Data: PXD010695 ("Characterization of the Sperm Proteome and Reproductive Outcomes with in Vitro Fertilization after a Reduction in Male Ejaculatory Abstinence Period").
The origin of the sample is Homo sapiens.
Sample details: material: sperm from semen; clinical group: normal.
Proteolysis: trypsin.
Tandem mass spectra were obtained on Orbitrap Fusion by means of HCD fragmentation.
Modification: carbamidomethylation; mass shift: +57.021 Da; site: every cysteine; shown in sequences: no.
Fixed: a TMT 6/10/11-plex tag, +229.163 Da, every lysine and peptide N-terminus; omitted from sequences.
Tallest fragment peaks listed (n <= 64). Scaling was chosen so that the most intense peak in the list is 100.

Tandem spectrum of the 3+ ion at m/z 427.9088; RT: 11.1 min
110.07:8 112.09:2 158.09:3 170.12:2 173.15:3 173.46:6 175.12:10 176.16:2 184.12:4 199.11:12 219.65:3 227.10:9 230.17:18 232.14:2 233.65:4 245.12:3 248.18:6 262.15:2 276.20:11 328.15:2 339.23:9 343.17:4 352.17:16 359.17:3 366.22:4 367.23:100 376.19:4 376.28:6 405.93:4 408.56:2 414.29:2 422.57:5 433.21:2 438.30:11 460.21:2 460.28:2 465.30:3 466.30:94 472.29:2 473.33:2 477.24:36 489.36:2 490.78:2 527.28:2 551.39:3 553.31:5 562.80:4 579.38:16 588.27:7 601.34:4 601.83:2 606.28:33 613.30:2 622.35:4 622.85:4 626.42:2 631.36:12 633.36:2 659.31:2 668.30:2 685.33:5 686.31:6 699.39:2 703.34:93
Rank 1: HVIPETNSR, very strong
Matched intensity: 81%
Bonds covered: 8 of 8
Protein: Membrane metallo-endopeptidase-like 1 (MMEL1, Q495T6)
Residues: 127-135
Taxon: Homo sapiens
Neutral mass: 1280.705 Da
Stretches of unproven order: none
Labelled peaks: Imm-H at 110.07, Imm-R-NH3 at 112.09, y1-NH3 at 158.09, y1 at 175.12, b1 2+ at 184.12, PE-CO internal at 199.11, PE internal at 227.10, whole tag at 230.17, b2 2+ at 233.65, y2-NH3 at 245.12, y2 at 262.15, PET internal at 328.15, a1 at 339.23, y6-H2O 2+ at 343.17, y6 2+ at 352.17, y3-NH3 at 359.17, b1 at 367.23, y3 at 376.19, a2 at 438.30, y4-NH3 at 460.21, b2 at 466.30, y4 at 477.24, a3 at 551.39, b3 at 579.38, y5-H2O at 588.27, y5 at 606.28, y6-H2O at 685.33, y6-NH3 at 686.31, y6 at 703.34